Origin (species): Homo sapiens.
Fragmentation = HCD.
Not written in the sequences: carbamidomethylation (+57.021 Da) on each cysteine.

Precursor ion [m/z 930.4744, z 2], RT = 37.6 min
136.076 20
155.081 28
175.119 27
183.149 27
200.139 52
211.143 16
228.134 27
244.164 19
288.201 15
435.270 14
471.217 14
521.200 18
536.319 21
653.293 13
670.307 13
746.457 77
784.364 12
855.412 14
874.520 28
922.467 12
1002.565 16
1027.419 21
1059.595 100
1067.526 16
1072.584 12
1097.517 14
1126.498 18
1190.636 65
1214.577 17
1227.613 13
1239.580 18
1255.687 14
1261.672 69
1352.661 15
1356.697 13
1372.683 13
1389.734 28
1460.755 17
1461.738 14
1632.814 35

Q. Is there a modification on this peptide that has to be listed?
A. No, nothing to report.

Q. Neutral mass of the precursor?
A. (m/z − 1.00728) × 2 = 1858.934 Da.

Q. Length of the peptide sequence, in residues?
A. It contains 17 residues.

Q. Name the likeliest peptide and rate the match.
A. NIGDAQAMGQQPITFLR - very strong, 99%

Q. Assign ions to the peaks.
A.
y_1 175.12
internal PI-CO 183.15
a_2 200.14
internal PI 211.14
b_2 228.13
y_2 288.20
y_3 435.27
b_5 471.22
y_4 536.32
b_7-NH3 653.29
b_7 670.31
y_6 746.46
y_7 874.52
y_8 1002.57
y_9 1059.60
y_10 1190.64
y_11 1261.67
y_12-NH3 1372.68
y_12 1389.73
y_13 1460.76
y_15 1632.81

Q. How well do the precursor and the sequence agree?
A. Calc. m/z 930.4753, error -0.9 ppm.

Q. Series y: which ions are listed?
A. y1, y2, y3, y4, y6, y7, y8, y9, y10, y11, y12, y13 and y15.

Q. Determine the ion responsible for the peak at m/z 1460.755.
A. The identity of the m/z 1460.755 peak is y_13: the last 13 residues (AQAMGQQPITFLR), charge 1+.

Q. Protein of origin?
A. Alanine aminotransferase 2 (GPT2, Q8TD30), residues 94 to 110.